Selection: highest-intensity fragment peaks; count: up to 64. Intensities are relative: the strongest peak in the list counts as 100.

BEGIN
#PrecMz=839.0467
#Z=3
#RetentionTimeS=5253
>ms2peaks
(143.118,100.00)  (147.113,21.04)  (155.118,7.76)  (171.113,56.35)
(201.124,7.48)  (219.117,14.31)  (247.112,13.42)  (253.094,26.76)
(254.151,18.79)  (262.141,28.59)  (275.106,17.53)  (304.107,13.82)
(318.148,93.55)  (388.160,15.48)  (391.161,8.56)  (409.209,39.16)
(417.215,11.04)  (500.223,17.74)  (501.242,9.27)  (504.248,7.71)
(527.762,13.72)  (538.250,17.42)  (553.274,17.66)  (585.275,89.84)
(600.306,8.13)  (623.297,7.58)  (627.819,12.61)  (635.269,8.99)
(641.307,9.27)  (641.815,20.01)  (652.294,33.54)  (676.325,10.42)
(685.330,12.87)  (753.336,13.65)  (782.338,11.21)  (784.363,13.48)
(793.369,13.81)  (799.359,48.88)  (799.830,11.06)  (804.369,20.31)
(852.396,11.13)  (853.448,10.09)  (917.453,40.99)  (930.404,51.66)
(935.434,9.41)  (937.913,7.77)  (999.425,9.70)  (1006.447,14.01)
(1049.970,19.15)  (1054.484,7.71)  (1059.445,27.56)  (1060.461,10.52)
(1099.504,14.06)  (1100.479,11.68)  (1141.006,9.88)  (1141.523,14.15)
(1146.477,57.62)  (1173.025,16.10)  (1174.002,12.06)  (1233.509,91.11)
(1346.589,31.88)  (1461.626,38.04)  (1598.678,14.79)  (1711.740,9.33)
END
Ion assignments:
mz,ion
147.113,y1 +K
262.141,y2 +D
409.209,y3 +F
538.250,y4 +E
652.294,y5 +N
799.359,y6 +F
930.404,y7 +M
1059.445,y8 +E
1146.477,y9 +S
1233.509,y10 +S
1346.589,y11 +L
1461.626,y12 +D
1598.678,y13 +H
937.913,y15++ +YI
1006.447,y16++ +H
1049.970,y17++ +S
1099.504,y18++ +V
1173.025,y19++ +M(+15.99)
171.113,b2 +AV
318.148,b3 +M(+15.99)
417.215,b4 +V
504.248,b5 +S
641.307,b6 +H
804.369,b7 +Y
917.453,b8 +I
527.762,b9++ +H
585.275,b10++ +D
641.815,b11++ +L
685.330,b12++ +S
793.369,b14++ +SE
635.269,y5-NH3
782.338,y6-NH3
254.151,b3-CH4SO
623.297,b6-H2O
676.325,b12-H2O++
784.363,b14-H2O++
143.118,a2
201.124,internal-LS
219.117,internal-VM(+15.99)-CO
247.112,internal-VM(+15.99)
253.094,internal-HD
388.160,internal-SHY
391.161,internal-FNE
501.242,internal-SHYI
Proposed sequence: AVM(+15.99)VSHYIHDLSSEMFNEFDK
Confidence: confident
Elemental formula: C111H163N27O36S2; Share of listed intensity explained: 84%; Residues the ladder does not order: A1-V2

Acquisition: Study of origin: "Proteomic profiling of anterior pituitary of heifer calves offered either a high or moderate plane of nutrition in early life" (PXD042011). The sample derives from Bos taurus. Recorded for this sample: material: anterior pituitary; time: 21 weeks of age. Cleaved with trypsin. MS2 spectra: HCD, acquired on Q Exactive HF.